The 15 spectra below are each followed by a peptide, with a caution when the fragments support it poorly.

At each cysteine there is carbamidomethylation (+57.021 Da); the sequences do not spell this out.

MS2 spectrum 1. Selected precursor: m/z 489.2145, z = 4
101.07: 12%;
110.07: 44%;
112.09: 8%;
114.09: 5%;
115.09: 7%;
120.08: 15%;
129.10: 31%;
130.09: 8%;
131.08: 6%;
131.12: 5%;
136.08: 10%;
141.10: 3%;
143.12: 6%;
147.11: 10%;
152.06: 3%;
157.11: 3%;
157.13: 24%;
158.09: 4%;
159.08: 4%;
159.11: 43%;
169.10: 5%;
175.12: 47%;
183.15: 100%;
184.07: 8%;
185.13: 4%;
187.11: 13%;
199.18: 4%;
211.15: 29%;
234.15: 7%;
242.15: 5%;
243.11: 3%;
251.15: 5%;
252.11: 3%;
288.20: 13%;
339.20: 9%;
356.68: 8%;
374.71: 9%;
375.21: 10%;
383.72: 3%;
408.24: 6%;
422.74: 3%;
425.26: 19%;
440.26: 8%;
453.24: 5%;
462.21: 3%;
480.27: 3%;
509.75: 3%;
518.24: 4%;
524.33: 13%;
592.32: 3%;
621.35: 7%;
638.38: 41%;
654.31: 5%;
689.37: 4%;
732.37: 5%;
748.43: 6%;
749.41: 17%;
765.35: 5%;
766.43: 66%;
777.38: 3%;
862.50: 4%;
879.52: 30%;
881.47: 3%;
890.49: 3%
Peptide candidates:
1. SVVS(ph)ASSASDRDHDRER (very low, 30%)
2. SVVSAS(ph)SASDRDHDRER (very low, 15%)
3. SVVSASS(ph)ASDRDHDRER (very low, 5%)
4. something unlisted (low, 50%)
Marked peaks (top candidate):
y1: 175.12
y5++: 356.68
b2: 187.11
y1-H2O: 157.11
y1-NH3: 158.09
b2-H2O: 169.10
a2: 159.11
immonium H: 110.07
immonium R-NH3: 112.09

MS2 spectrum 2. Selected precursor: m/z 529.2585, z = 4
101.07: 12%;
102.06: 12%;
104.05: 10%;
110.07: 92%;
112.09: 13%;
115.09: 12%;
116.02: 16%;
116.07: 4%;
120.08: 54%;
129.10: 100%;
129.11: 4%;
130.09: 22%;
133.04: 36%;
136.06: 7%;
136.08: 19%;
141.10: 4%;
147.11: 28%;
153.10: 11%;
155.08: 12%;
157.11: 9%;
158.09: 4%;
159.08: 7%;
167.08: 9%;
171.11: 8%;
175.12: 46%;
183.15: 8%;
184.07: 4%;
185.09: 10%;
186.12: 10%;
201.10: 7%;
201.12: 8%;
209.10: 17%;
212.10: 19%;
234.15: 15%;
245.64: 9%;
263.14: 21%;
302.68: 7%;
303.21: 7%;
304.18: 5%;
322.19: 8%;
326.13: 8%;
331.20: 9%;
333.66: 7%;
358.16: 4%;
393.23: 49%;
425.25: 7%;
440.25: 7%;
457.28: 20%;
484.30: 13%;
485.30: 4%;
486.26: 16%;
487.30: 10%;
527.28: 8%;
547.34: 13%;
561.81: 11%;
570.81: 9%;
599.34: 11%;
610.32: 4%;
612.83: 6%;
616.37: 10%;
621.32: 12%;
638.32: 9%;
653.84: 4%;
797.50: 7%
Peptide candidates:
1. HALAPMATT(ph)PDRPTSPSKR (low, 60%)
2. HALAPMAT(ph)TPDRPTSPSKR (very low, 25%)
3. HALAPMATTPDRPTS(ph)PSKR (very low, 10%)
Marked peaks (top candidate):
y1: 175.12
y2: 303.21
y4: 487.30
y10++: 570.81
b2: 209.10
b3: 322.19
b4: 393.23
b5++: 245.64
b6: 621.32
y1-H2O: 157.11
y1-NH3: 158.09
y10-H2O++: 561.81
b3-H2O: 304.18
immonium M: 104.05
immonium H: 110.07
immonium R-NH3: 112.09
immonium R: 129.11

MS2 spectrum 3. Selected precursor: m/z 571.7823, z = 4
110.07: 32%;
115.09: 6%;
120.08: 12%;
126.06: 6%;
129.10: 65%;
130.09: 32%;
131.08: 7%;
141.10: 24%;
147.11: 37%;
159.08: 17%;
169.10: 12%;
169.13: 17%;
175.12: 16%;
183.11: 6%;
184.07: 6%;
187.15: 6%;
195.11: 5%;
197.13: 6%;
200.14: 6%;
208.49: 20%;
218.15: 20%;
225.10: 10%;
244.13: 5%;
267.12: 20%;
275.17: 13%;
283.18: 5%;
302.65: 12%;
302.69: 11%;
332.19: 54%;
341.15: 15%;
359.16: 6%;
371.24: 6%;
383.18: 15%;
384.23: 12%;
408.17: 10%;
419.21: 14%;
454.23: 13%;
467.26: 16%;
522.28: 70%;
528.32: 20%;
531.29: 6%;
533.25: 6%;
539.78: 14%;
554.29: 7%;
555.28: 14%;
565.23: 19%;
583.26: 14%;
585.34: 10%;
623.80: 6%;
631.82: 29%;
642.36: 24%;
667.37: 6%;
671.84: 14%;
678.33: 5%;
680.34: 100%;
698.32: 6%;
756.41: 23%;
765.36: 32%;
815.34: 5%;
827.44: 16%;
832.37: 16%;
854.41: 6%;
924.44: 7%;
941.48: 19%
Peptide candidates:
1. KSS(ph)VTISAAPPSHNANGGPVGGAK (low, 50%)
2. KS(ph)SVTISAAPPSHNANGGPVGGAK (low, 45%)
3. KSSVT(ph)ISAAPPSHNANGGPVGGAK (very low, 5%)
Marked peaks (top candidate):
y1: 147.11
y2: 218.15
y3: 275.17
y4: 332.19
y6: 528.32
y7: 585.34
y8: 642.36
y9: 756.41
y10: 827.44
y11: 941.48
y12++: 539.78
y14++: 631.82
y15++: 680.34
b8: 854.41
y1-H2O: 129.10
y1-NH3: 130.09
y2-H2O: 200.14
y15-NH3++: 671.84
b4-H3PO4: 384.23
b5-H2O: 565.23
b6-H2O: 678.33
b7-H2O: 765.36
b7-H2O++: 383.18
internal SA-CO: 131.08
internal AP-CO: 141.10
internal SA: 159.08
internal AP: 169.10
internal PV-CO: 169.13
internal PP: 195.11
internal PV: 197.13
internal SH: 225.10
internal PPSH: 419.21
internal PPSHN: 533.25
immonium H: 110.07

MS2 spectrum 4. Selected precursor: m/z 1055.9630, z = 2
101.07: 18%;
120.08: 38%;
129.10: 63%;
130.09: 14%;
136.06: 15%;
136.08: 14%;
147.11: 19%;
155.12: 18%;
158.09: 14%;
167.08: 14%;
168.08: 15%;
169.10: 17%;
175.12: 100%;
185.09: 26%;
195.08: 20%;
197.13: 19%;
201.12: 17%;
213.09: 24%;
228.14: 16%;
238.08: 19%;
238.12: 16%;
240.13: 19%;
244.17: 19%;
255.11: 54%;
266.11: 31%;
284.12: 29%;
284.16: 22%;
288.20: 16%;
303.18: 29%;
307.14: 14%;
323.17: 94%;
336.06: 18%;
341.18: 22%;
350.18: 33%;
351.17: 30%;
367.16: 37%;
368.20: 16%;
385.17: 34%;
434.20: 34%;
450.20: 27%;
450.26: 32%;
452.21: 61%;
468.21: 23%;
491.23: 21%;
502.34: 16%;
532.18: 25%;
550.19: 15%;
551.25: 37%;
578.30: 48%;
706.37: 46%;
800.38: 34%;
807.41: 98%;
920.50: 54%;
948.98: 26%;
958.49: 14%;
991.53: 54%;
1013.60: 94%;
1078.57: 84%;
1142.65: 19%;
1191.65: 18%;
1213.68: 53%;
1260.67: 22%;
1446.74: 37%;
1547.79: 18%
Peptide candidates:
1. QGS(ph)LTGES(ph)LSALTQQFQR (very high, 98%)
Elemental formula: C82H137N25O36P2
Theoretical neutral mass: 2109.9133 Da
Cleavages seen: 9 of 17
Order not shown by the fragments: Q1-S8, Q15-F16
Marked peaks:
y1: 175.12
y2: 303.18
y4: 578.30
y5: 706.37
y6: 807.41
y7: 920.50
y8: 991.53
y9: 1078.57
y10: 1191.65
y11-H3PO4: 1260.67
y13-H3PO4: 1446.74
y14-H3PO4: 1547.79
b2-H2O: 168.08
b3-H3PO4: 255.11
b3-NH3: 336.06
b5-NH3: 550.19
a1: 101.07
a2: 158.09
immonium F: 120.08

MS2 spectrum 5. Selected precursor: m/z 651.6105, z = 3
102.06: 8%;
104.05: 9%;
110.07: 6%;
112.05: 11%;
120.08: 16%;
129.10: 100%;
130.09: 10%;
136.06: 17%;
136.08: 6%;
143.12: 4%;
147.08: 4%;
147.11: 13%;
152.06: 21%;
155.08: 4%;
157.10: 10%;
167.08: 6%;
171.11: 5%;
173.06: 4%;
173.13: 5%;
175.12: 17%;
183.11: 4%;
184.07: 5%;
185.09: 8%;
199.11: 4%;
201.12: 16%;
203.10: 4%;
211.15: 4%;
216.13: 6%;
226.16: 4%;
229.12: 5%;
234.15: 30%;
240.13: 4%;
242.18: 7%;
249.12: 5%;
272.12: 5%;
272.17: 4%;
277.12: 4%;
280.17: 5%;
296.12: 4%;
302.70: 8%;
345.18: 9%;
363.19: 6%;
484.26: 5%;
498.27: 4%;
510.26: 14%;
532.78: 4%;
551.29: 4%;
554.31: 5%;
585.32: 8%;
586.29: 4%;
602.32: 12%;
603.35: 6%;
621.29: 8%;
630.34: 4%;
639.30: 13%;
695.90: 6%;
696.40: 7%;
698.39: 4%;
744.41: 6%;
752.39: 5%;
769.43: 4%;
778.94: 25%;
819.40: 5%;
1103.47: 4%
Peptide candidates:
1. LKTTMGDGDS(ph)DIEFESK (moderate, 65%)
2. LKTT(ph)MGDGDSDIEFESK (very low, 15%)
3. LKT(ph)TMGDGDSDIEFESK (very low, 10%)
Marked peaks (top candidate):
y1: 147.11
y2: 234.15
y3: 363.19
y4: 510.26
y5: 639.30
y6: 752.39
b2: 242.18
y1-H2O: 129.10
y1-NH3: 130.09
y2-H2O: 216.13
y3-H2O: 345.18
y5-H2O: 621.29
b11-H3PO4: 1103.47
immonium E: 102.06
immonium M: 104.05
immonium F: 120.08

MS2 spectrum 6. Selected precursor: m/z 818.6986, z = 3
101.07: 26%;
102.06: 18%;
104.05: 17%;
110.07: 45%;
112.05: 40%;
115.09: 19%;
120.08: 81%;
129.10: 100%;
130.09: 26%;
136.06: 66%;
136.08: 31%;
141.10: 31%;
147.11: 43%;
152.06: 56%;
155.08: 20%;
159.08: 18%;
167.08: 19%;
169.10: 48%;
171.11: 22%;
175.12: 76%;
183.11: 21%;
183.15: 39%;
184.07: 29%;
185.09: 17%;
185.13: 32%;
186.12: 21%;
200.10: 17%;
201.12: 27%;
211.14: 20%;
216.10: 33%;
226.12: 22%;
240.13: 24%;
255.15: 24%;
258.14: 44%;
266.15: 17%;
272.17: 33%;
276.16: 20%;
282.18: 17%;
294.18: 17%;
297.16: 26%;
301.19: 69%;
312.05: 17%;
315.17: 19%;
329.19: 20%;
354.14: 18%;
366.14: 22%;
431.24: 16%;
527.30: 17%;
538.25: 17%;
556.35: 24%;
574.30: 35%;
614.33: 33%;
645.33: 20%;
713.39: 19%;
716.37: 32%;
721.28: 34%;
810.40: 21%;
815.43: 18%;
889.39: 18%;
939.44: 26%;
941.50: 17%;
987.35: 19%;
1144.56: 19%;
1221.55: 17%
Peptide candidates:
1. (ac)-ADHS(ph)ASGAPALSTNIESGKFDEK (moderate, 70%)
2. (ac)-ADHSAS(ph)GAPALSTNIESGKFDEK (very low, 15%)
3. something unlisted (very low, 15%)
Marked peaks (top candidate):
y1: 147.11
y2: 276.16
y4: 538.25
y7: 810.40
y8: 939.44
b3: 366.14
b10: 987.35
y1-H2O: 129.10
y1-NH3: 130.09
y2-H2O: 258.14
b8-H3PO4: 721.28
b10-H3PO4: 889.39
internal ASG: 216.10
internal GAP: 226.12
internal APA: 240.13
internal PAL: 282.18
internal GAPA: 297.16
immonium E: 102.06
immonium H: 110.07
immonium F: 120.08

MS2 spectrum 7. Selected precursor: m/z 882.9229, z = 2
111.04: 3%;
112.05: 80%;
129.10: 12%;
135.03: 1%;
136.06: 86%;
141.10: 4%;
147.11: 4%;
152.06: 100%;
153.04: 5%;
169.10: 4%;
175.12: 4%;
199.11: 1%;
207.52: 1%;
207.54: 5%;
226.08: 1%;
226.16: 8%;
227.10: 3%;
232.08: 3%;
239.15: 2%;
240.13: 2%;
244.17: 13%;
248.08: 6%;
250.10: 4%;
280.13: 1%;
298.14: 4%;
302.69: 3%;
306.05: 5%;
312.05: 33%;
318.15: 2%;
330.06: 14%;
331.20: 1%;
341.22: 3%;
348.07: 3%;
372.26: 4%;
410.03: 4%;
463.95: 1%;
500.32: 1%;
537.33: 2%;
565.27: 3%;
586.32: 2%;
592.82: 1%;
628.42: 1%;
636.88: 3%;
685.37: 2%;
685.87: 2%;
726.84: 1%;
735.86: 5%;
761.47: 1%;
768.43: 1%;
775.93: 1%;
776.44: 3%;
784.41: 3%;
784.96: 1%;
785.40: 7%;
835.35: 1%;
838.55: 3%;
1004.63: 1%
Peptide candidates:
1. APEPTS(ph)PS(ph)PIKQKPK (moderate, 80%)
2. APEPT(ph)SPS(ph)PIKQKPK (very low, 5%)
Marked peaks (top candidate):
y1: 147.11
y2: 244.17
y3: 372.26
y4: 500.32
y5: 628.42
y7: 838.55
b2: 169.10
b3: 298.14
y1-H2O: 129.10
y2-H2O: 226.16
y9-H3PO4: 1004.63
y10-H3PO4++: 586.32
y12-H3PO4++: 685.37
b3-H2O: 280.13
b6-H3PO4: 565.27
a2: 141.10
y12-H3PO4++ isotope: 685.87

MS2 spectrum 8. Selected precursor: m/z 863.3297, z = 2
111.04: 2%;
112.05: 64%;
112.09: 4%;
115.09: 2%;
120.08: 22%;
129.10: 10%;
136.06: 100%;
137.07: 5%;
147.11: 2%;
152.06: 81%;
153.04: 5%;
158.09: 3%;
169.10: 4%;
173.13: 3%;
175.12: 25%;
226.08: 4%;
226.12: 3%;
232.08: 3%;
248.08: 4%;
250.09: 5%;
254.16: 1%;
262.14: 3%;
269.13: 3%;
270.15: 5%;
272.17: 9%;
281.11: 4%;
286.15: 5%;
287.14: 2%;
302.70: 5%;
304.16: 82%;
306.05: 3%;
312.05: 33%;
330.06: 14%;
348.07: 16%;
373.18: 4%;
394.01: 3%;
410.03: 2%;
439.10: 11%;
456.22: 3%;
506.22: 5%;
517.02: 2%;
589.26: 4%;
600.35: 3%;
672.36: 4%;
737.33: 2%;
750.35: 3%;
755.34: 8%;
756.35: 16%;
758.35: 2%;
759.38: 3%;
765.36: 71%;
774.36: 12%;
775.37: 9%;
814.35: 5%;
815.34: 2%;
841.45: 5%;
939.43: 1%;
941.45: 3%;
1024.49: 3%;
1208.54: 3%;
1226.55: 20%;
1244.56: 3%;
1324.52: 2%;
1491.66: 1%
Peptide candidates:
1. LSSMAERPS(ph)T(ph)SDER (high, 85%)
2. LSSMAERPS(ph)TS(ph)DER (very low, 5%)
Elemental formula: C61H106N20O32P2S
Theoretical neutral mass: 1724.6478 Da
Cleavages seen: 4 of 13
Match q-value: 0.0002
Order not shown by the fragments: L1-R7, P8-T10, S11-D12
Marked peaks (top candidate):
y1: 175.12
y2: 304.16
y4: 506.22
b7: 775.37
y1-NH3: 158.09
y2-H2O: 286.15
y2-NH3: 287.14
y5-H3PO4: 589.26
b3-H2O: 270.15
b7-NH3: 758.35
b9-H3PO4: 941.45
b12-H3PO4: 1324.52
a2: 173.13
prec-H3PO4++: 814.35
immonium R-NH3: 112.09

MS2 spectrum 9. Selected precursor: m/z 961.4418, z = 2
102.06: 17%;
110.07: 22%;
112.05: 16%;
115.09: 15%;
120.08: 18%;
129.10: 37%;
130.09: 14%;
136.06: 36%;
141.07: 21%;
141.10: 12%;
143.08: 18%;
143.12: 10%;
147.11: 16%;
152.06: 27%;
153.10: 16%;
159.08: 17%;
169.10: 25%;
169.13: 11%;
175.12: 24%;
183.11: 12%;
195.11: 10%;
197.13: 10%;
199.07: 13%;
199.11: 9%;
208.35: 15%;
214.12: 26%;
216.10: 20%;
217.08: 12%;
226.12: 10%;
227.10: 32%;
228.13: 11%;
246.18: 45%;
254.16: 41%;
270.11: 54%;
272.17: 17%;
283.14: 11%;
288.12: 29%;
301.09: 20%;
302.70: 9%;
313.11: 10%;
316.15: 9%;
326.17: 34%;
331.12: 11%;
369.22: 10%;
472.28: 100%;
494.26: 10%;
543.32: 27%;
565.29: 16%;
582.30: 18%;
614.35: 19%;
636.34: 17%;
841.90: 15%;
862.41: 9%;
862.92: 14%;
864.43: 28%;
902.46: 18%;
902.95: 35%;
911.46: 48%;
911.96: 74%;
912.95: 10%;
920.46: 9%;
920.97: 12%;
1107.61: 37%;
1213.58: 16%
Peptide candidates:
1. ASEVDNTPVES(ph)VAAPEVK (high, 90%)
Elemental formula: C78H129N20O34P
Theoretical neutral mass: 1920.8718 Da
Cleavages seen: 7 of 17
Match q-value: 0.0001
Order not shown by the fragments: A1-S2, V4-V12, P15-E16
Marked peaks:
y1: 147.11
y2: 246.18
y4: 472.28
y5: 543.32
y6: 614.35
b2: 159.08
b3: 288.12
y1-H2O: 129.10
y1-NH3: 130.09
y8-H2O: 862.41
y11-H3PO4: 1107.61
b2-H2O: 141.07
b3-H2O: 270.11
internal DNT-H2O: 313.11
internal SEV: 316.15
internal PVE: 326.17
internal DNT: 331.12
immonium E: 102.06

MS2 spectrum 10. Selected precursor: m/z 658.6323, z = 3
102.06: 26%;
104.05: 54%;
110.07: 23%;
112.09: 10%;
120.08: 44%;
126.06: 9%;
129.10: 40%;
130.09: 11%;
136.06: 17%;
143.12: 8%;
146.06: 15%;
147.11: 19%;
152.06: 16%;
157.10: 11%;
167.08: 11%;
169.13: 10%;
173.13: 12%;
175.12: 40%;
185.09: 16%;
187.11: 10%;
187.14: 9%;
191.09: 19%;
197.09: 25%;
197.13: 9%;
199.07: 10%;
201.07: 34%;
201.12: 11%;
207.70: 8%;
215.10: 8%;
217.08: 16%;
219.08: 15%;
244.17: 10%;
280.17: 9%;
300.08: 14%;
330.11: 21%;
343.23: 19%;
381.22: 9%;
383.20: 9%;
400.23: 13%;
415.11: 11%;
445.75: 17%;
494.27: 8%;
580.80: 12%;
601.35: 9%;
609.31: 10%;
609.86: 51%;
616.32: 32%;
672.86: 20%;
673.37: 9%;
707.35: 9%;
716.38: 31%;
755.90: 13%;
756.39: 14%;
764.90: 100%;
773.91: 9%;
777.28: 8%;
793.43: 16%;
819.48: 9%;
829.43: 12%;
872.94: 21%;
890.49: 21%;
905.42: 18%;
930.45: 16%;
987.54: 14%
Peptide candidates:
1. (ac)-TAVSLHASHPGS(ph)AEFGQR (low, 50%)
2. (ac)-TAVS(ph)LHASHPGSAEFGQR (very low, 5%)
3. something unlisted (low, 45%)
Marked peaks (top candidate):
y1: 175.12
y6: 707.35
b2: 215.10
y9-H3PO4: 930.45
b2-H2O: 197.09
b4-H2O: 383.20
a2: 187.11
immonium E: 102.06
immonium H: 110.07
immonium R-NH3: 112.09
immonium F: 120.08

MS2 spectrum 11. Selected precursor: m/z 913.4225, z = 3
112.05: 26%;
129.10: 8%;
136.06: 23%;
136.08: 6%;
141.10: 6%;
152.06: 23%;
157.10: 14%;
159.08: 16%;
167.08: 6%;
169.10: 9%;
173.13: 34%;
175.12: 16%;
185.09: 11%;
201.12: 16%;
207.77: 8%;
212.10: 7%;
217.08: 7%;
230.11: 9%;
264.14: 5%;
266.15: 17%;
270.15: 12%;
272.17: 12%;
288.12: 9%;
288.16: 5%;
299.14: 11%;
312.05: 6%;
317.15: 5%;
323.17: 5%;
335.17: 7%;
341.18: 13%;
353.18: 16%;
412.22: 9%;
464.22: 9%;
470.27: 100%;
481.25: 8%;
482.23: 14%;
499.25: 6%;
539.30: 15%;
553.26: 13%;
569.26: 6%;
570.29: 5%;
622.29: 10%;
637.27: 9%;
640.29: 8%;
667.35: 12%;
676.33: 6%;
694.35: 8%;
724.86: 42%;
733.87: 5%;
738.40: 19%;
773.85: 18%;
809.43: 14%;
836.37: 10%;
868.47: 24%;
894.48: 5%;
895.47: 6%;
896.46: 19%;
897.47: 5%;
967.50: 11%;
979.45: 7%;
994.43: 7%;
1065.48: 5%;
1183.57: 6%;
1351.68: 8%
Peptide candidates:
1. SISAASAESSTISPPASEASAAQS(ph)PPTR (high, 90%)
Elemental formula: C109H181N32O48P
Theoretical neutral mass: 2737.2444 Da
Cleavages seen: 9 of 27
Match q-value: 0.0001
Order not shown by the fragments: S1-I2, A4-S13, P14-E18, S20-A21, A22-Q23, P25-T27
Marked peaks:
y1: 175.12
y4: 470.27
y5: 637.27
y7: 836.37
y9: 994.43
y10: 1065.48
y15++: 773.85
b2: 201.12
b3: 288.16
y5-H3PO4: 539.30
y6-H3PO4: 667.35
y7-H3PO4: 738.40
y8-H3PO4: 809.43
y9-H3PO4: 896.46
y10-H3PO4: 967.50
y12-H3PO4: 1183.57
y14-H3PO4++: 676.33
y15-H3PO4++: 724.86
b3-H2O: 270.15
b4-H2O: 341.18
b5-H2O: 412.22
b6-H2O: 499.25
b7-H2O: 570.29
a2: 173.13
internal PA-CO: 141.10
internal SP-CO: 157.10
internal SA: 159.08
internal SP-H2O: 167.08
internal PA: 169.10
internal SP: 185.09
internal SAA-H2O: 212.10
internal ES: 217.08
internal SAA: 230.11
internal PPA: 266.15
internal SAE: 288.12
internal SAAS: 317.15
internal SPPA: 353.18
internal PPASE: 482.23
internal PPASEA: 553.26

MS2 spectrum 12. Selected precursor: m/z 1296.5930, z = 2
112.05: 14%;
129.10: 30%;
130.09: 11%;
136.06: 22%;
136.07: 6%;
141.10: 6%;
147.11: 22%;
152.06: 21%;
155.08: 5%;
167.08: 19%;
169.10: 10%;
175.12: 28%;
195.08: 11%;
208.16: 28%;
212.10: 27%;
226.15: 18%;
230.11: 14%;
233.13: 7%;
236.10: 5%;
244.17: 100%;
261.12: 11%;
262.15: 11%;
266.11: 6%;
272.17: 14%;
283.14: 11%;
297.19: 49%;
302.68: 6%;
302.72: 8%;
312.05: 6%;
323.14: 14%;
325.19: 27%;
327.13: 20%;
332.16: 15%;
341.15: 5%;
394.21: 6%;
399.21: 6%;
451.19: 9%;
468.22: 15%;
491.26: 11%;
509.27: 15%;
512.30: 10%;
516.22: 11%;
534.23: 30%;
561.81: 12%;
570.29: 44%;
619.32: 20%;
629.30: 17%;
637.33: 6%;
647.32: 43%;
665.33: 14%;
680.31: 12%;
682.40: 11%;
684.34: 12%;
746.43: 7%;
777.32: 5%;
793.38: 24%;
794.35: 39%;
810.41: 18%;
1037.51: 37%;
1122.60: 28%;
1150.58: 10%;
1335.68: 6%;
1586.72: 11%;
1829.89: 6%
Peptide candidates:
1. S(ph)SPSPGGIPYAYGQLPANANPNDPK (low, 50%)
2. SSPS(ph)PGGIPYAYGQLPANANPNDPK (very low, 25%)
3. SS(ph)PSPGGIPYAYGQLPANANPNDPK (very low, 15%)
Marked peaks (top candidate):
y1: 147.11
y2: 244.17
y5: 570.29
y6: 684.34
y10: 1037.51
y11: 1150.58
y13: 1335.68
y17: 1829.89
y1-H2O: 129.10
y1-NH3: 130.09
y2-H2O: 226.15
b4-H3PO4: 341.15
b8-H3PO4: 665.33
internal PGG: 212.10
internal PAN: 283.14
internal PGGI: 325.19
internal PND: 327.13
internal PYA: 332.16
internal PANAN: 468.22
internal PSPGGI: 509.27
internal PYAYGQ: 680.31
immonium Y: 136.07

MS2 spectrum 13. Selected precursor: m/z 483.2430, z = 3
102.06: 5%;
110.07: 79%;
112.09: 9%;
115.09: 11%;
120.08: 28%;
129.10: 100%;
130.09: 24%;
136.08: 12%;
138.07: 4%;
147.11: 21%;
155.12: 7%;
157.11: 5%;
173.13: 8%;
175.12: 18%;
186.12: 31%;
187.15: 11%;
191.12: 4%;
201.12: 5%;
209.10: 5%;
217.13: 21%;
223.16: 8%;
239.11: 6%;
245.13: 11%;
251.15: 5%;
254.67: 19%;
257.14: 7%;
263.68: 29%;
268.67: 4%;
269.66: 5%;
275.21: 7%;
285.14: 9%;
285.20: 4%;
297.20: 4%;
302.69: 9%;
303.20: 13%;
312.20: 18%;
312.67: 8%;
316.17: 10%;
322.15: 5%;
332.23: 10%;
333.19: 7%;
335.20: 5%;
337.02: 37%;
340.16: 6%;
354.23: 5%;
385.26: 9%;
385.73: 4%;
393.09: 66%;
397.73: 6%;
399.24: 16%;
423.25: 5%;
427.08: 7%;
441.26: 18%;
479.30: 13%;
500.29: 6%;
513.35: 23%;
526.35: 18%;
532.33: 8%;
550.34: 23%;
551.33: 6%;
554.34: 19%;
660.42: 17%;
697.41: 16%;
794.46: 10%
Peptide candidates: no peptide assigned

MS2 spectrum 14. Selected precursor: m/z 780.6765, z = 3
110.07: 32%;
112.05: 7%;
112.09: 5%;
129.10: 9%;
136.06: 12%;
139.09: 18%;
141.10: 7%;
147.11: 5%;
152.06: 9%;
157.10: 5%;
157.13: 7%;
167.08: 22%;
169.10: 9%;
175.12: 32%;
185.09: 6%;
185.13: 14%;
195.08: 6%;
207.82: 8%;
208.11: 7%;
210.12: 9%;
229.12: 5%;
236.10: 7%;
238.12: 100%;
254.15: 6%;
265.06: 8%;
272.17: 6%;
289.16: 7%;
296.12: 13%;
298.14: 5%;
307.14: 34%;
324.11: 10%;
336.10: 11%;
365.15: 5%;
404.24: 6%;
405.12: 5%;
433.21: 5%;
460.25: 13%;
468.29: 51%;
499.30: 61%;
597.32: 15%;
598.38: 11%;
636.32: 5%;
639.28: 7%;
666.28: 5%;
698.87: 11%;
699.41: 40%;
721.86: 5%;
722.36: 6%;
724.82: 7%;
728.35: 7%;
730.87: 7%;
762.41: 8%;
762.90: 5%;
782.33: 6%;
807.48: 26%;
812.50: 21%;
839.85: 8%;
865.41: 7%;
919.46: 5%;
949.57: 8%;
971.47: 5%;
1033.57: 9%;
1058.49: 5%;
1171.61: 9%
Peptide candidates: no confident match

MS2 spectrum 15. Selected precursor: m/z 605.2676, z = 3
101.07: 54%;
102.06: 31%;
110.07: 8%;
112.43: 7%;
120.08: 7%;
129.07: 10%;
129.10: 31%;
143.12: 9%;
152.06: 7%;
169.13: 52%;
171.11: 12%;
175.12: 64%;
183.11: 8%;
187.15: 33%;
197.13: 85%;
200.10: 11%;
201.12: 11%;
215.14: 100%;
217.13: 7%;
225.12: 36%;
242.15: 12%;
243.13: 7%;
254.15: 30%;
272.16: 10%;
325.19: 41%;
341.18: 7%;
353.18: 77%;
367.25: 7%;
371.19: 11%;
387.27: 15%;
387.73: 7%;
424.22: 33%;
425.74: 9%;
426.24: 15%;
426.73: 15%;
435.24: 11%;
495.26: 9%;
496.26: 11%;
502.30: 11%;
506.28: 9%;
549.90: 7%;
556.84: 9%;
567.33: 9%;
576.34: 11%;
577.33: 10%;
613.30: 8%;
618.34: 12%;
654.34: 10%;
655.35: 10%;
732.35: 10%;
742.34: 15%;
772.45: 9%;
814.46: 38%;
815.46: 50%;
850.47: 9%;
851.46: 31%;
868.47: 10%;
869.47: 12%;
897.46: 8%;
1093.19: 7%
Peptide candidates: none found

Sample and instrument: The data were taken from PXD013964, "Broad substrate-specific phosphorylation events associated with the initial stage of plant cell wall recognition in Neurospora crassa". Sample species: Neurospora crassa. Digest: trypsin. Instrument used: Q Exactive.